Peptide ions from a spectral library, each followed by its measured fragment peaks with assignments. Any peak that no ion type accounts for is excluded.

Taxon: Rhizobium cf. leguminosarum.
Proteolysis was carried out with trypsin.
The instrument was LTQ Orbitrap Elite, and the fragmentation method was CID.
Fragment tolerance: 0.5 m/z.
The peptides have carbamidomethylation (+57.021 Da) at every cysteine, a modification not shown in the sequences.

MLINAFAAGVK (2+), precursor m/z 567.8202
[216.9, 233] (a(2))
[244.9, 329] (b(2))
[303.0, 59] (y(3))
[358.0, 115] (b(3))
[374.0, 75] (y(4))
[445.0, 105] (y(5))
[445.4, 194] (y(9)^2)
[455.0, 38] (b(4)-NH3)
[502.1, 82] (y(10)^2)
[526.0, 96] (b(5)-NH3)
[527.0, 35] (b(5)-NH3 isotope)
[543.1, 141] (b(5))
[558.5, 162] (p-H2O^2)
[592.2, 414] (y(6))
[593.1, 37] (y(6) isotope)
[663.2, 246] (y(7))
[673.2, 34] (b(6)-NH3)
[690.2, 48] (b(6))
[744.2, 33] (b(7)-NH3)
[777.2, 756] (y(8))
[778.2, 40] (y(8) isotope)
[832.2, 32] (b(8))
[889.3, 39] (b(9))
[890.4, 1000] (y(9))
[891.3, 101] (y(9) isotope)
[988.3, 60] (b(10))
[1003.4, 93] (y(10))
How sure: 99%

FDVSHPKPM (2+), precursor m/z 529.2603
[235.0, 68] (a(2))
[246.9, 1000] (y(2))
[348.6, 41] (y(6)^2)
[362.0, 96] (b(3))
[375.0, 45] (y(3))
[398.1, 549] (y(7)^2)
[449.0, 49] (b(4))
[454.6, 100] (b(8)^2)
[455.6, 164] (y(8)^2)
[472.2, 689] (y(4))
[473.1, 210] (y(4) isotope)
[520.2, 362] (p-H2O^2)
[558.2, 208] (a(5))
[568.2, 278] (b(5)-H2O)
[569.2, 70] (b(5)-H2O isotope)
[586.2, 765] (b(5))
[587.0, 133] (b(5) isotope)
[591.3, 106] (y(5)-H2O)
[609.3, 85] (y(5))
[683.3, 37] (b(6))
[696.3, 365] (y(6))
[697.3, 117] (y(6) isotope)
[778.3, 44] (y(7)-NH3)
[795.4, 224] (y(7))
[796.4, 81] (y(7) isotope)
[811.3, 999] (b(7))
[812.4, 432] (b(7) isotope)
[910.3, 61] (y(8))
How sure: 99%

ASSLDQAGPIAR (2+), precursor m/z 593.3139
[246.0, 135] (b(3) or y(2))
[331.0, 38] (a(4))
[341.0, 94] (b(4)-H2O)
[456.2, 455] (y(4))
[457.1, 85] (y(4) isotope)
[474.0, 103] (b(5))
[505.1, 207] (y(10)-H2O^2)
[513.2, 1000] (y(5))
[514.2, 407] (y(5) isotope)
[602.1, 64] (b(6))
[655.2, 149] (b(7)-H2O)
[673.1, 254] (b(7))
[674.2, 65] (b(7) isotope)
[695.2, 33] (y(7)-NH3)
[712.2, 368] (y(7))
[713.3, 160] (y(7) isotope)
[730.2, 129] (b(8))
[731.2, 49] (b(8) isotope)
[827.4, 475] (y(8))
[828.4, 223] (y(8) isotope)
[940.4, 234] (y(9) or b(10))
[993.4, 25] (b(11)-H2O)
[1011.4, 57] (b(11))
[1012.5, 34] (b(11) isotope)
[1027.5, 46] (y(10))
How sure: 99%

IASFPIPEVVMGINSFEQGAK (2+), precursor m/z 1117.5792
[611.3, 83] (b(6)-H2O)
[766.4, 65] (y(7))
[767.4, 36] (y(7) isotope)
[803.6, 219] (y(15)^2)
[880.3, 131] (y(8))
[881.4, 72] (y(8) isotope)
[908.9, 248] (y(17)^2)
[936.5, 40] (b(9)-H2O)
[954.4, 37] (b(9))
[982.4, 226] (y(18)^2)
[1035.5, 46] (b(10)-H2O)
[1050.5, 253] (y(10))
[1051.5, 130] (y(10) isotope)
[1053.5, 48] (b(10))
[1166.6, 44] (b(11)-H2O)
[1181.5, 249] (y(11))
[1182.5, 139] (y(11) isotope)
[1263.5, 42] (y(12)-NH3)
[1280.6, 198] (y(12))
[1281.7, 128] (y(12) isotope)
[1379.8, 91] (y(13))
[1380.7, 97] (y(13) isotope)
[1468.9, 48] (b(14))
[1605.8, 1000] (y(15))
[1606.8, 768] (y(15) isotope)
[1816.1, 297] (y(17))
[1817.0, 185] (y(17) isotope)
How sure: 99%